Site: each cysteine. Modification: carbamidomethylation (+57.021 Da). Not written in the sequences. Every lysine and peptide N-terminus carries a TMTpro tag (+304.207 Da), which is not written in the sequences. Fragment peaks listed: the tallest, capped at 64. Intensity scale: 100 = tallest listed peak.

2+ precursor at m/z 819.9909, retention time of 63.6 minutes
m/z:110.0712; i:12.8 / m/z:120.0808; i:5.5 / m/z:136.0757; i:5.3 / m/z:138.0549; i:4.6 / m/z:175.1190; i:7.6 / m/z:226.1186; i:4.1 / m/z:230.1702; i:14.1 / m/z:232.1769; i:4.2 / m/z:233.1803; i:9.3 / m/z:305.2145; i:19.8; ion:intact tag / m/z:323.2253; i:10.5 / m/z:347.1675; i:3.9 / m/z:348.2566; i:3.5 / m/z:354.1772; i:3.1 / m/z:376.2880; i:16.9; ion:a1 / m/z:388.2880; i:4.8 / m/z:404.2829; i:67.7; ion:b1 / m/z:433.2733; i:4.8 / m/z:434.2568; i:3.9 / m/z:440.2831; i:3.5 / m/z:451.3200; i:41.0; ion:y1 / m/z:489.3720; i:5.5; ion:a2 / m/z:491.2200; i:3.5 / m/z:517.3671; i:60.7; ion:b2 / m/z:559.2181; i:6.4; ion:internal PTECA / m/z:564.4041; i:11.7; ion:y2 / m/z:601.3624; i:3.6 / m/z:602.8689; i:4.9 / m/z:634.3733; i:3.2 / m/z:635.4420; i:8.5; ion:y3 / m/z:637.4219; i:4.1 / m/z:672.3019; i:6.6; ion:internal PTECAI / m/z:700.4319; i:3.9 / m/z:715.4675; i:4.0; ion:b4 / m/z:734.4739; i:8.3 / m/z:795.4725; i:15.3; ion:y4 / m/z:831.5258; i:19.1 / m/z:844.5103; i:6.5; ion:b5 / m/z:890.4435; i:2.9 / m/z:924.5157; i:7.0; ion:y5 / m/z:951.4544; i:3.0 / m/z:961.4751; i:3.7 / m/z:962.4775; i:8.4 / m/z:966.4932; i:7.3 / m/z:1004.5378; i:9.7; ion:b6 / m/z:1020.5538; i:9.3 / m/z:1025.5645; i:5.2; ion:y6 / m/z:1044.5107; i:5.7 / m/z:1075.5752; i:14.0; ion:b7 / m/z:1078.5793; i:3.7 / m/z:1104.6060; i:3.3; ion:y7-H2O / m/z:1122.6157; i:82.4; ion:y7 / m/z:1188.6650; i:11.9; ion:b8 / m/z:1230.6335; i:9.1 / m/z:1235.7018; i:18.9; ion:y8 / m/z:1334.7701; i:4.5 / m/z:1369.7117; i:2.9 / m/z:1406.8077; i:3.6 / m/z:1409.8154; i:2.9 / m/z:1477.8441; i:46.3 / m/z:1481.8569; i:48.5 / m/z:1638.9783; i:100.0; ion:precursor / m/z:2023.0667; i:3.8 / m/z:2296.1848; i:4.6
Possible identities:
- VIPTECAIK [0.99]
Mods: only the fixed ones
Error: +0.1 ppm
Intensity explained: 62%
Bonds covered: 8 of 8
Protein's organism: Rattus norvegicus

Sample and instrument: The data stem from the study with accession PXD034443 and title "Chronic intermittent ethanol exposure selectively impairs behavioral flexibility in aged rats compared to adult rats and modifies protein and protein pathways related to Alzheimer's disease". Derived from Rattus norvegicus. Conditions of this sample: material: hippocampus; time: aged (70 weeks old at start); tmt mix: ethanol gavage and water gavage rats; fraction: 8. Proteins were subjected to digestion with trypsin. Measured on Q Exactive HF.